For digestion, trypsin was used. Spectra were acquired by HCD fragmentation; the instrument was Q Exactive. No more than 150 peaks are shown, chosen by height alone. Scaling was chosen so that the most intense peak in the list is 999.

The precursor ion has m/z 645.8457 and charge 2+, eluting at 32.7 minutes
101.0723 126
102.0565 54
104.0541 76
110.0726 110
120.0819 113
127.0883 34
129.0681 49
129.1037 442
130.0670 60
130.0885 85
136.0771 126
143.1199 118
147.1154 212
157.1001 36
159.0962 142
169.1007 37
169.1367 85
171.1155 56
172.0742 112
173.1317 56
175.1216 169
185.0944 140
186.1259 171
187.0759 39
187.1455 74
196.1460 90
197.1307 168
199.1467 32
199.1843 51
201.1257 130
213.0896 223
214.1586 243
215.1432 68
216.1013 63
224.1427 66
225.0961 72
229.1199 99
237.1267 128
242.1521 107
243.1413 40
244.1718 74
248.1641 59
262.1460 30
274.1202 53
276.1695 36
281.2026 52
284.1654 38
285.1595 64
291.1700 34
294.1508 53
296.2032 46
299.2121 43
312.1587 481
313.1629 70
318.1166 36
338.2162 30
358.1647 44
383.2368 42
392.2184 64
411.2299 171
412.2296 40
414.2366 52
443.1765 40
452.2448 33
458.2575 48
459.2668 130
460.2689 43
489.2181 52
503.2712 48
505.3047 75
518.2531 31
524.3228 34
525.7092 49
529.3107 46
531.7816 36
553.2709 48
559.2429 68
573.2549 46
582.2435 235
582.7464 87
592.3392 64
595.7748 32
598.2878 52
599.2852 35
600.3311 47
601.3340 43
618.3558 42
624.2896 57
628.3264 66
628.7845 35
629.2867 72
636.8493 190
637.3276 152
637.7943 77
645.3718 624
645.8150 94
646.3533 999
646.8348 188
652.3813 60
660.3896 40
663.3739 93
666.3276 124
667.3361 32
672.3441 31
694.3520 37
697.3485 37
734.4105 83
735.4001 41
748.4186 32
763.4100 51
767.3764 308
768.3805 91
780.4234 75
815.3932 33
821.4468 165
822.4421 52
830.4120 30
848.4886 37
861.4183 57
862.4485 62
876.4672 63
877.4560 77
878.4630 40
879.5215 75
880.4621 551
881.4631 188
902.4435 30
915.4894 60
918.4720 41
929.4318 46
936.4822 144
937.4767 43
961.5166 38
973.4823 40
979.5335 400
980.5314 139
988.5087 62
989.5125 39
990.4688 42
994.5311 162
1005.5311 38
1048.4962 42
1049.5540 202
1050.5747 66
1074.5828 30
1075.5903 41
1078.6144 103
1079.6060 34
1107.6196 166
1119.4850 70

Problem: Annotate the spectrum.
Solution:
175.1216,y1
666.3276,y5
767.3764,y6
880.4621,y7
979.5335,y8
213.0896,b2
312.1587,b3
411.2299,b4
862.4485,y7-H2O
961.5166,y8-H2O
294.1508,b3-H2O
185.0944,a2
284.1654,a3
637.3276,precursor-NH3²⁺
101.0723,Q immonium
102.0565,E immonium
136.0771,Y immonium
313.1629,b3+i
412.2296,b4+i
667.3361,y5+i
768.3805,y6+i
881.4631,y7+i
980.5314,y8+i

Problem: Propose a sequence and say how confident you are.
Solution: DPVVLTYQAER (confidence 0.99)